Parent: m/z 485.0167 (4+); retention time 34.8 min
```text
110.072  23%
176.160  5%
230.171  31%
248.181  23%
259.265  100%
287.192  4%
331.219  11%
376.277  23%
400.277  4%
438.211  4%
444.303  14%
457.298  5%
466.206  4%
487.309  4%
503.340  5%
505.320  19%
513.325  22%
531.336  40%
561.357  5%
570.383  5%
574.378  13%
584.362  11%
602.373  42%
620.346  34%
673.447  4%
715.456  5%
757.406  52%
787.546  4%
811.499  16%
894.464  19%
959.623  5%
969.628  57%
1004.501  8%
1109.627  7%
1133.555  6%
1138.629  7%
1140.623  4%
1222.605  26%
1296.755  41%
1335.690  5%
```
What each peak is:
ion	m/z
y1 +K[TMT6plex]	376.277
y2 +E	505.320
y3 +D	620.346
y4 +H	757.406
y5 +H	894.464
y8 +AEQ	1222.605
y9 +I	1335.690
b1 +[TMT6plex]-T	331.219
b2 +L	444.303
b3 +S	531.336
b4 +A	602.373
b5 +I	715.456
y2-H2O	487.309
y7-H2O	1133.555
b3-H2O	513.325
b4-H2O	584.362
a3	503.340
a4	574.378
int AEQH	466.206
Imm-H	110.072
whole tag	230.171
Rank 1: [TMT6plex]-TLSAIAEQHHDEK[TMT6plex], 0.99
PTMs: a TMT 6/10/11-plex tag on the N-terminus and a TMT 6/10/11-plex tag on K13 | Formula: C78[13C]8H139N21[15N]2O27 | Precursor mass error: -2.2 ppm | Share of listed intensity explained: 57% | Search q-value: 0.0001 | From protein: Proline--tRNA ligase (proS, O31755) | Protein positions: 448-460 | Neutral mass: 1936.038 Da | Residues the ladder does not order: A6-Q8

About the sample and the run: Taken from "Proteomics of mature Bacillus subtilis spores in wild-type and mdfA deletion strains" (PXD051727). Species: Bacillus subtilis PY79. Sample details: strain: PY79; material: mature spores; extract: high pH reversed-phase peptide fraction; fraction: 5. Proteolysis was carried out with trypsin. Instrument: Orbitrap Fusion.